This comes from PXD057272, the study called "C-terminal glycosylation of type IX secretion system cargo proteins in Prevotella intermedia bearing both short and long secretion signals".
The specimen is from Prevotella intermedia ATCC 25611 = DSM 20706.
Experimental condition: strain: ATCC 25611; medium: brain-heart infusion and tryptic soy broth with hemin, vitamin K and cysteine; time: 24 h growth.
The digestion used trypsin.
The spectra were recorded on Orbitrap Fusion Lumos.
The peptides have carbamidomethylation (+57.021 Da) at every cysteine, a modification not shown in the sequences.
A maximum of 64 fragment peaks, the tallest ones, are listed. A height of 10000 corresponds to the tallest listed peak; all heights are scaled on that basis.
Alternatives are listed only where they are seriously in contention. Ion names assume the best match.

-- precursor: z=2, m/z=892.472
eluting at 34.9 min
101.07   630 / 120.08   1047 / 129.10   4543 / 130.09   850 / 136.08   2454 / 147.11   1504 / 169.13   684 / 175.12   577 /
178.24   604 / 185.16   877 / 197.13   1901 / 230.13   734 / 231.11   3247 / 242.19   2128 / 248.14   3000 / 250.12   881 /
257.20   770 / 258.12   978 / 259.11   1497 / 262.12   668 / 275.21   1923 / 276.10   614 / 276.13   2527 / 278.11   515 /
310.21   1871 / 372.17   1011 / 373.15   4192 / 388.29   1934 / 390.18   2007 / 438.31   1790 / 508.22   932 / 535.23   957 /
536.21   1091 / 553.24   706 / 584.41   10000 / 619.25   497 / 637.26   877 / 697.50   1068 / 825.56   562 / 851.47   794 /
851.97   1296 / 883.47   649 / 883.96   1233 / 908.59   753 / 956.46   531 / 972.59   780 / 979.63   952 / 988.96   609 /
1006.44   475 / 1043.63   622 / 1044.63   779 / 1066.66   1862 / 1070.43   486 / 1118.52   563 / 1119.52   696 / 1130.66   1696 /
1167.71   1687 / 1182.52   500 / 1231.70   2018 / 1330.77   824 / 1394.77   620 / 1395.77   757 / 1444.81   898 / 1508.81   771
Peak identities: y1+ (147.11); y2+ (275.21); y3+ (388.29); y5+ (584.41); y6+ (697.50); y7+ (825.56); y8+ (972.59); y9+ (1043.63); y10+ (1130.66); y11+ (1231.70); y12+ (1394.77); y13+ (1508.81); b2+ (276.13); b3+ (390.18); b4+ (553.24); y1-H2O+ (129.10); y1-NH3+ (130.09); y2-H2O+ (257.20); y8-CH4SO+ (908.59); y9-CH4SO+ (979.63); y10-CH4SO+ (1066.66); y11-CH4SO+ (1167.71); y12-CH4SO+ (1330.77); y13-CH4SO+ (1444.81); b2-H2O+ (258.12); b2-NH3+ (259.11); b3-H2O+ (372.17); b3-NH3+ (373.15); b4-H2O+ (535.23); b4-NH3+ (536.21); b5-NH3+ (637.26); b9-NH3+ (1070.43); b10-H2O+ (1182.52); a1+ (101.07); a2+ (248.14); p-H2O++ (883.47); p-NH3++ (883.96); int. PV-CO (169.13); int. PV (197.13); int. LK (242.19); int. NY-CO (250.12); int. FN (262.12); int. M(+15.99)Q (276.10); int. NY (278.11); int. IPV (310.21); int. PVLK (438.31); F immonium (120.08); Y immonium (136.08); y9+ 13C (1044.63); y12+ 13C (1395.77)
First choice: QFNYTSAM(+15.99)QIPVLKK
Chance of being right: 0.99
Modifications: oxidation on M8
Chemical formula: C81H130N20O23S
Monoisotopic mass: 1782.9338 Da
Explained intensity: 86%
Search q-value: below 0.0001
Species: Prevotella intermedia
Neutral mass: 1782.929 Da